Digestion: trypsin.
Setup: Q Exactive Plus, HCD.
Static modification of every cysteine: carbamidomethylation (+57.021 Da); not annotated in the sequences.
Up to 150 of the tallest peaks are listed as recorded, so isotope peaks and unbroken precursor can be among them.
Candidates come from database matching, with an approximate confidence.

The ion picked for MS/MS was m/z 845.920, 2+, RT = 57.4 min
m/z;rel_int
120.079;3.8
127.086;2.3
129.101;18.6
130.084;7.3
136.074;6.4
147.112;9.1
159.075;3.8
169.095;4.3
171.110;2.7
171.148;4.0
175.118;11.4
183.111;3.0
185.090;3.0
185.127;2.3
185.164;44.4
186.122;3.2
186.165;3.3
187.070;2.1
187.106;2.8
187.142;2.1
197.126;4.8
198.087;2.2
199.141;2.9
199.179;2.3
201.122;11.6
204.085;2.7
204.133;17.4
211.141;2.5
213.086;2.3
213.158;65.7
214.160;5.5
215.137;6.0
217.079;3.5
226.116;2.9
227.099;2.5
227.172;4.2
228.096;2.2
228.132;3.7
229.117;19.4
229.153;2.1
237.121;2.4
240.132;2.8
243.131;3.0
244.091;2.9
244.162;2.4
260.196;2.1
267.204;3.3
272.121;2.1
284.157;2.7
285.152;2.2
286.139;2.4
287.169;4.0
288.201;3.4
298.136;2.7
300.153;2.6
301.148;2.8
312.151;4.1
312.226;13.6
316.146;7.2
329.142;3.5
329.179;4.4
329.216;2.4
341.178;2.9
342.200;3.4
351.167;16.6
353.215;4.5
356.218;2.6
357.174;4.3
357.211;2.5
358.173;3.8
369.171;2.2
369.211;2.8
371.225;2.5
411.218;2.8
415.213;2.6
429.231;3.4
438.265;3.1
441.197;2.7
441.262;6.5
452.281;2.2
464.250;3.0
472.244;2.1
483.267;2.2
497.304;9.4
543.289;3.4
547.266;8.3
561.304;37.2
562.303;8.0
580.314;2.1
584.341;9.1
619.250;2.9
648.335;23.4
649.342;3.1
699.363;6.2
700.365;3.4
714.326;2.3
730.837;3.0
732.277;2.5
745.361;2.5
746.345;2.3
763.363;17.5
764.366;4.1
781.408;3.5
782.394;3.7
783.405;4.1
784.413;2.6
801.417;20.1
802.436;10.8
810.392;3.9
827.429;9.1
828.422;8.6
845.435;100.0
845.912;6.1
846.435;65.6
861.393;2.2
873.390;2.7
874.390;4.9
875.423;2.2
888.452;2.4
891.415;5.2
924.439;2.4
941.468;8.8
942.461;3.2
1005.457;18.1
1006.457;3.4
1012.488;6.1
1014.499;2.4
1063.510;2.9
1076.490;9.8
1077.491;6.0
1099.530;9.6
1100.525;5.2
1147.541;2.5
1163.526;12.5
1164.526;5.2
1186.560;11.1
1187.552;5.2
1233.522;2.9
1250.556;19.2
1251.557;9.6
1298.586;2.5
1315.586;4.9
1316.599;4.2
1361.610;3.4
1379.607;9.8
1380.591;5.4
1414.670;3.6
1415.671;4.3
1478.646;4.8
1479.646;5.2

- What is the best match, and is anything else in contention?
    LVVESSANQDSPLM(+15.99)GK | 0.99

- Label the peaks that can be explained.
  129.101,y1-18
130.084,y1-17
147.112,y1
159.075,internal SA
171.148,internal VV-28
185.090,internal SP
185.164,a2
186.122,y2-18
186.165,a2 13C
187.106,y2-17
199.141,internal VV
201.122,internal VE-28
204.133,y2
211.141,internal PL
213.158,b2
214.160,b2 13C
217.079,internal ES
229.117,internal VE
244.091,internal QD
287.169,y3-64
298.136,internal VES-18
312.226,b3
316.146,internal VES
351.167,y3
415.213,internal VVES
441.262,b4
464.250,y4
497.304,y5-64
561.304,y5
562.303,y5 13C
648.335,y6
649.342,y6 13C
699.363,y7-64
700.365,y7-64 13C
730.837,y14-18^2
745.361,y7-18
746.345,y7-17
763.363,y7
764.366,y7 13C
782.394,b8-18
845.912,p^2
874.390,y8-17
891.415,y8
941.468,y9-64
1005.457,y9
1006.457,y9 13C
1076.490,y10
1077.491,y10 13C
1099.530,y11-64
1100.525,y11-64 13C
1163.526,y11
1164.526,y11 13C
1186.560,y12-64
1233.522,y12-17
1250.556,y12
1251.557,y12 13C
1361.610,y13-18
1379.607,y13
1414.670,y14-64
1415.671,y14-64 13C
1478.646,y14
1479.646,y14 13C

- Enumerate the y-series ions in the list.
  y1, y2, y3, y4, y5, y6, y7, y8, y9, y10, y11, y12, y13 and y14.

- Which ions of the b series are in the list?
  b2, b3 and b4.

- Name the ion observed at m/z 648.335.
  For m/z 648.335, the assignment is y6: the last 6 residues (SPLMGK), charge 1+.